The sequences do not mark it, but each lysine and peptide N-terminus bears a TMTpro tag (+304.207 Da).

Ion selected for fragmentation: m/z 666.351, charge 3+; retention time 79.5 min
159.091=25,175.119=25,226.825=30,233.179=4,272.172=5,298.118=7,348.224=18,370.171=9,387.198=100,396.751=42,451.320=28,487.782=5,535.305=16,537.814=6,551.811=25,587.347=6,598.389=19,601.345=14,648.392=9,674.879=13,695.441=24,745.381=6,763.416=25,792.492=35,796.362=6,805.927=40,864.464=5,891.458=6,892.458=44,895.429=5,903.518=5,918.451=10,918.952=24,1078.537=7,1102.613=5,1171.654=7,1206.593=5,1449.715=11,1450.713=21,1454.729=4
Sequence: DREGIVQVFFDPDR - 90%
Matched intensity: 36%
Measured neutral mass: 1996.031 Da
Order not shown by the fragments: D1-V6, F10-D11, P12-D13
Annotated peaks:
387.198 → y3
805.927 → b11^2
175.119 → y1
551.811 → b7^2
601.345 → b8^2
674.879 → b9^2
370.171 → y3-NH3
796.362 → y6
745.381 → b4-NH3
487.782 → b6^2
895.429 → y7
1102.613 → b7
Probably mixed in: TEIDEWQPPFK (3+, m/z 666.70): y1 451.320, b2 535.305, y2 598.389, b3 648.392, y3 695.441, b4 763.416, y4 792.492, b5 892.458, b6 1078.537, b7 1206.593

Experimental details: Proteolysis: trypsin. Recorded on Orbitrap Fusion Lumos.